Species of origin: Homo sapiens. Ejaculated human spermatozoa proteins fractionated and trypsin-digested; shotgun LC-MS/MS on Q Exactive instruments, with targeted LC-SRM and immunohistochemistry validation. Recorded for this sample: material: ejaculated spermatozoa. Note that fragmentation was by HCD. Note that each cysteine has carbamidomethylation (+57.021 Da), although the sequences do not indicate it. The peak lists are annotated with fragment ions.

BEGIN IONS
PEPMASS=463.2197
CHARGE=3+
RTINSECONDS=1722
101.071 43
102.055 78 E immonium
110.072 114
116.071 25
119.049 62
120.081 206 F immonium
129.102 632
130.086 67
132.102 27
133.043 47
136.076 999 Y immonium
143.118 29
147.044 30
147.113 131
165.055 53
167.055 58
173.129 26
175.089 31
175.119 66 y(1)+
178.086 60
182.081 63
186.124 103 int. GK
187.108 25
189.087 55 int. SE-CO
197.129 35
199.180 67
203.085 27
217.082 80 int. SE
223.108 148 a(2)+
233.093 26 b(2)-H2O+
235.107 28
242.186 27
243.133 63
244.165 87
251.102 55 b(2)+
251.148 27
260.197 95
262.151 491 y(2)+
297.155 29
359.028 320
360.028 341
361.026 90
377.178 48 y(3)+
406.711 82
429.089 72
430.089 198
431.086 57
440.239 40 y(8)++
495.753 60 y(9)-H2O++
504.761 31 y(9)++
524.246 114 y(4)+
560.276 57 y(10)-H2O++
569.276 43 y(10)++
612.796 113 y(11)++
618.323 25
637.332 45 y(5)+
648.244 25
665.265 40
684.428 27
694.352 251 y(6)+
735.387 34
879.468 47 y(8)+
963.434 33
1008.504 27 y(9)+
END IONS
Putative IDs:
1) YSEEGKGIFDSR (0.99)
Modified residues: none; Elemental formula: C60H90N16O22; Calculated monoisotopic mass: 1386.6416 Da; Mass error: -3.1 ppm; Explained intensity: 49%; Bond coverage: 10 of 11; Source protein: ATP-dependent 6-phosphofructokinase, muscle type (PFKM, P08237); Position in protein: 644-655; Organism: Homo sapiens